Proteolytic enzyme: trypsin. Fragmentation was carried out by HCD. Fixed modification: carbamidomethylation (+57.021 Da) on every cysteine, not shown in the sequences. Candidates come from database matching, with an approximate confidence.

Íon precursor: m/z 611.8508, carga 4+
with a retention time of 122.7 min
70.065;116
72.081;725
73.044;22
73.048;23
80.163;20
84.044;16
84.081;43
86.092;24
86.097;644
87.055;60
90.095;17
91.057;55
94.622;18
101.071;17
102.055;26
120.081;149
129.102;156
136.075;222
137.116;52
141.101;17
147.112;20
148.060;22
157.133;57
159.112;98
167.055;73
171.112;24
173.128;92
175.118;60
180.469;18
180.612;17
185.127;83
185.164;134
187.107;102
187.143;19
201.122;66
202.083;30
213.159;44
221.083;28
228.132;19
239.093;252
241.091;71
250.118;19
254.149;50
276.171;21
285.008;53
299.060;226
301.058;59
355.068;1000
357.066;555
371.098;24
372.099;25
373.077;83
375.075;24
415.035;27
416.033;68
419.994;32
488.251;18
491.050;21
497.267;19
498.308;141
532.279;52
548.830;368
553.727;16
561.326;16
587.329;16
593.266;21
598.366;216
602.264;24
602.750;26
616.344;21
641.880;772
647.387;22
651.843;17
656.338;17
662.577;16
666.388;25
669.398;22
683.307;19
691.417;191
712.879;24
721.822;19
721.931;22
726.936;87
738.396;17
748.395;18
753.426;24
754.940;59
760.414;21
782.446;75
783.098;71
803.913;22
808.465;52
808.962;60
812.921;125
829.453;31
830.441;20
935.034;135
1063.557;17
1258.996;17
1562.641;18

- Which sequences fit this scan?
  VSNFKPGVYAVSVTGRLPQGIVR
How sure: 0.99

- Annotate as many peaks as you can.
  y12^2 at 641.880, immonium V at 72.081, immonium L/I at 86.097, y10^2 at 548.830, immonium Y at 136.075, y11^2 at 598.366, y13^2 at 691.417, immonium F at 120.081, y9^2 at 498.308, y18^2 at 935.034, int IV-CO at 185.164, immonium P at 70.065, b2 at 187.107, a2 at 159.112, int VT-CO at 173.128, y14^2 at 726.936, y22^3 at 782.446, int VT at 201.122, immonium N at 87.055, y15^2 13C at 808.962, y1 at 175.118, y15^2 at 808.465, b10^2 at 532.279, int PGV at 254.149, int IV at 213.159, immonium K-NH3 at 84.081, b8 at 829.453, int SN at 202.083, y19^3 at 666.388, int AV at 171.112, y21^3 at 753.426, y6 at 669.398, int FK at 276.171, b9-NH3^2 at 488.251, immonium Q at 101.071, b10 at 1063.557, b6-NH3 at 656.338, immonium Q-NH3 at 84.044

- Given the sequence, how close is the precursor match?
  That is an error of +1.7 ppm, since the calculated m/z is 611.8498.

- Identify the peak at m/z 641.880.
  m/z 641.880 is y12^2: the last 12 residues (SVTGRLPQGIVR), charge 2+.

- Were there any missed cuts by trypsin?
  1, after R16.